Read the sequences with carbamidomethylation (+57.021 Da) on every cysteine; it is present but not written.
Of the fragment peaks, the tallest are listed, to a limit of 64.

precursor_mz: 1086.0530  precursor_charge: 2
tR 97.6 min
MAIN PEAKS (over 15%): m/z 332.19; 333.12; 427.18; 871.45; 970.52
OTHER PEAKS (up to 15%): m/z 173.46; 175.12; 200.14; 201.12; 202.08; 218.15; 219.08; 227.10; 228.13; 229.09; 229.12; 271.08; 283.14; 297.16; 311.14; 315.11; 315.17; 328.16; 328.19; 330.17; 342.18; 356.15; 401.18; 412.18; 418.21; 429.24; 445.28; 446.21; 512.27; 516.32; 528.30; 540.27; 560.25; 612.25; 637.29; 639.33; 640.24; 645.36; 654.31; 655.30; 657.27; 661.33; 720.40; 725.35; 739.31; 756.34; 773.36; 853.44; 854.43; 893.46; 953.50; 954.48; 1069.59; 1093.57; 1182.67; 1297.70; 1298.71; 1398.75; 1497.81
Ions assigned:
218.15	y2 +AK
332.19	y3 +N
445.28	y4 +L
516.32	y5 +A
645.36	y6 +E
871.45	y8 +PE
970.52	y9 +V
1069.59	y10 +V
1182.67	y11 +I
1297.70	y12 +D
1398.75	y13 +T
1497.81	y14 +V
219.08	b2 +MS
333.12	b3 +N
446.21	b4 +I
560.25	b5 +N
773.36	b7 +NV
200.14	y2-H2O
201.12	y2-NH3
315.17	y3-NH3
853.44	y8-H2O
854.43	y8-NH3
953.50	y9-NH3
315.11	b3-H2O
657.27	b6-NH3
756.34	b7-NH3
418.21	a4
202.08	SN internal
227.10	PE internal
228.13	NI internal
229.09	NN internal
229.12	DI internal
328.16	NNV internal
328.19	DIV internal
330.17	TDI internal
342.18	NIN internal
356.15	PEE internal
427.18	PEEA internal
429.24	VTDI internal
540.27	PEEAL internal
654.31	PEEALN internal
1298.71	y12 13C
Best match: MSNINNVTDIVVPEEALNAK
Reliability: high
PTMs: none
Formula: C92H155N25O33S
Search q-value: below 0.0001
Protein match: Lipoprotein (HMPREF0397_0888, D5RCF3)
Residues: 232-251
Organism: Fusobacterium nucleatum
Precursor neutral mass: 2170.091 Da

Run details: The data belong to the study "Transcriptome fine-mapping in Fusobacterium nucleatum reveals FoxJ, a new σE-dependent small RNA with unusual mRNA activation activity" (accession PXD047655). The biological source of the sample is Fusobacterium nucleatum subsp. nucleatum ATCC 23726. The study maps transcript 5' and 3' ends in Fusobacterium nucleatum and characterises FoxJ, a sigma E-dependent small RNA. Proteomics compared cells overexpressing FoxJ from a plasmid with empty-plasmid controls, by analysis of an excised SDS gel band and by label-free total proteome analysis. Sample conditions: strain: ATCC 23726; material: cells; genome: NZ_CP028109.1. Proteolysis was carried out with trypsin. Mass spectrometer Orbitrap Fusion, fragmentation HCD.